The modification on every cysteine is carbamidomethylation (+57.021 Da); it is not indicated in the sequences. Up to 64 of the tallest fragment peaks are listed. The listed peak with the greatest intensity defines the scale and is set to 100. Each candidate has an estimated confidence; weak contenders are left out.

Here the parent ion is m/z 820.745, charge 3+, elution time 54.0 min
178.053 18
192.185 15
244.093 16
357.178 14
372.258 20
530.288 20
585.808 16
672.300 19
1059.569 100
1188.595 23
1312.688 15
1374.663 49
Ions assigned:
m/z 372.258: y3
m/z 1059.569: y10
m/z 530.288: y10 2+
m/z 1188.595: y11
m/z 1374.663: y13
m/z 244.093: b2
m/z 357.178: b3
m/z 585.808: y11-H2O 2+
m/z 672.300: b6-NH3
Proposed peptides:
#1 QDLFNAALAAAGEEPSTEATTPKK, probability 0.90
Modified residues: none; Molecular formula: C106H170N28O39; Theoretical neutral mass: 2459.2180 Da; Intensity explained: 85%; Bond coverage: 6 of 23; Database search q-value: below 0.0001; Species: Amycolatopsis mediterranei; Observed mass: 2459.213 Da

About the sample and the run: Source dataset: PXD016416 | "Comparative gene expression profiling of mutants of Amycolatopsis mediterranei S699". Taxon: Amycolatopsis mediterranei S699. Conditions of this sample: material: cells. The proteins underwent trypsin digestion. Data acquired on Q Exactive.